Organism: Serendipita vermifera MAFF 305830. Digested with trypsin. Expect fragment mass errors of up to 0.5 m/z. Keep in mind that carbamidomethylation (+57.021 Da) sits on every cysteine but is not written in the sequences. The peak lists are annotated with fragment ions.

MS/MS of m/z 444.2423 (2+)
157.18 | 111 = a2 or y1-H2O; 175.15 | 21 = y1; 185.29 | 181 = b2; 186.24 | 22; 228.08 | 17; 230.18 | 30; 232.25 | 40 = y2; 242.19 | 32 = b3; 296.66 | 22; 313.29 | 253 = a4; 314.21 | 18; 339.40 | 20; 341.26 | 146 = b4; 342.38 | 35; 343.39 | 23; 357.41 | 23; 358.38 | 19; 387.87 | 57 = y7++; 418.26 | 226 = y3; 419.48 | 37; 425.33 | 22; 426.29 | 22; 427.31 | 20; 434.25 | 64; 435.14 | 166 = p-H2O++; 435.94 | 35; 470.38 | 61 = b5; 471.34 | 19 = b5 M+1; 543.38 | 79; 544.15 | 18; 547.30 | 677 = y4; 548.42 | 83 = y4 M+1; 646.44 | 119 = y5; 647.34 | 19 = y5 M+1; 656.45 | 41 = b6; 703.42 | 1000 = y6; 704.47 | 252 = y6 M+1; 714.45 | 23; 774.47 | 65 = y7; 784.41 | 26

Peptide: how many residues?
8 amino acid residues.

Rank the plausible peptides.
* LAGVEWGR [99%]

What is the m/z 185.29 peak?
The signal at m/z 185.29 is annotated b2: the first 2 residues (LA), charge 1+.

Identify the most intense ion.
m/z 703.42 = y6; the last 6 residues (GVEWGR), charge 1+.

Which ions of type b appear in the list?
b2, b3, b4, b5 and b6.